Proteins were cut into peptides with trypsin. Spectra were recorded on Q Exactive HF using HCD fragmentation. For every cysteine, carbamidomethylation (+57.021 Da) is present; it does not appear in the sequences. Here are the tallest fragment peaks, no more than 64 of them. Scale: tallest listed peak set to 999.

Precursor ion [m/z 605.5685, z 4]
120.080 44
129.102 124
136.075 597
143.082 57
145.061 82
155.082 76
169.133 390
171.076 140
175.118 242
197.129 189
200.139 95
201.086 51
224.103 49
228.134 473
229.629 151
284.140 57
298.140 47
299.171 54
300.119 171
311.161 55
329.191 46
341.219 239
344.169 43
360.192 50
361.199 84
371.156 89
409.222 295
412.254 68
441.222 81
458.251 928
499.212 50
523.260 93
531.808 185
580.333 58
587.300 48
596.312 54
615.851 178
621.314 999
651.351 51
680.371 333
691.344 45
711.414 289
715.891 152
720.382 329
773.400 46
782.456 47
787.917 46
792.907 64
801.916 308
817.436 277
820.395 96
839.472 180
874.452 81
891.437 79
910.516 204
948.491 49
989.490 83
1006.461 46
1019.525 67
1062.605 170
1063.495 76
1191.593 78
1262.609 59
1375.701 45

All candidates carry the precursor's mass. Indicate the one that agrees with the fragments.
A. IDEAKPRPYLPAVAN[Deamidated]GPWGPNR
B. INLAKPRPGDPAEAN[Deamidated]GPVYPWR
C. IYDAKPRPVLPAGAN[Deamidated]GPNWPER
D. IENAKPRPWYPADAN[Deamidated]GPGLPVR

The answer is B. b and y ions matched to peaks: 1 for A, 22 for B, 2 for C and 2 for D.

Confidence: 0.99
Fragment matches: 621.31 y(4); 458.25 y(3); 136.08 immonium Y; 228.13 b(2); 169.13 internal-PV-CO; 680.37 b(13) 2+; 720.38 y(5); 801.92 b(16) 2+; 409.22 y(6) 2+; 817.44 y(6); 175.12 y(1); 341.22 b(3); 197.13 internal-PV; 531.81 b(10) 2+; 615.85 b(12) 2+; 1062.61 b(10); 715.89 b(14) 2+; 229.63 y(3) 2+; 200.14 a(2); 523.26 internal-PRPGD; 361.20 y(2); 989.49 y(8); 874.45 y(7); 441.22 y(3)-NH3; 155.08 internal-PG; 412.25 b(4); 792.91 b(16)-H2O 2+; 580.33 b(11) 2+; 284.14 internal-PW; 311.16 y(4) 2+; 299.17 internal-NLA; 201.09 internal-AE; 360.19 internal-PVY; 298.14 internal-PAE; 773.40 b(15) 2+; 344.17 y(2)-NH3